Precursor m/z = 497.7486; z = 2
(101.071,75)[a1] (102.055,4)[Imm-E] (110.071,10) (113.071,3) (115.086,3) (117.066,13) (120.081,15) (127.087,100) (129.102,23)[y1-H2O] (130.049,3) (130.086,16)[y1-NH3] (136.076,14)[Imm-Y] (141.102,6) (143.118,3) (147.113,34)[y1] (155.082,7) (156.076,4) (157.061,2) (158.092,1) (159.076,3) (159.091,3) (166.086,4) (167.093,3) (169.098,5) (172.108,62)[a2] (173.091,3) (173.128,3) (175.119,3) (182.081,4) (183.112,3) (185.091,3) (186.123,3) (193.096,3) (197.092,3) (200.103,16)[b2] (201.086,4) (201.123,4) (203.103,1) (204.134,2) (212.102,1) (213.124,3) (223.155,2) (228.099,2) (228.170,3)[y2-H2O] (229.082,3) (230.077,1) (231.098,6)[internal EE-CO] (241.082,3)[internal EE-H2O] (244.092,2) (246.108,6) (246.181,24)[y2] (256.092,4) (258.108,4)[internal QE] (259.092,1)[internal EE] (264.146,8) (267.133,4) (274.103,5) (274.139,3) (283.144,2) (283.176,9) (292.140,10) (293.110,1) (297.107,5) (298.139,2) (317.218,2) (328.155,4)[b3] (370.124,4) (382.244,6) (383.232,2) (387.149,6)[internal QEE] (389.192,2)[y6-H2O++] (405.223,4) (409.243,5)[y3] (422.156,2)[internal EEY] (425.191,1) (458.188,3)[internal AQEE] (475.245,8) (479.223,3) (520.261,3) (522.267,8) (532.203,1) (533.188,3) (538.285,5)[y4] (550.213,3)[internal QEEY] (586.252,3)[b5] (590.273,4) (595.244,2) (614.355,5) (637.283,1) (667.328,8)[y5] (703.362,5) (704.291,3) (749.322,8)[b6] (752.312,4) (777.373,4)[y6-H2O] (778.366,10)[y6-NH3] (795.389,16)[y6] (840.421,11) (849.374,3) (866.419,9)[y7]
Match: (+57.02)-AAQEEYVK
Probability correct: 0.85
Chemical formula: C43H67N11O16
Precursor error: +5.9 ppm
Share of listed intensity explained: 49%
Taxon: Homo sapiens
Observed mass: 993.483 Da
Residues whose order the peaks leave open: none

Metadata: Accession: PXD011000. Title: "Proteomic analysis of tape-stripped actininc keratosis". Sampled organism(s): Homo sapiens. The sample: material: skin stratum corneum (tape strip); clinical group: actinic keratosis lesion. Protein digestion was performed with trypsin. Mass spectrometer: Q Exactive. Fragmentation method: HCD.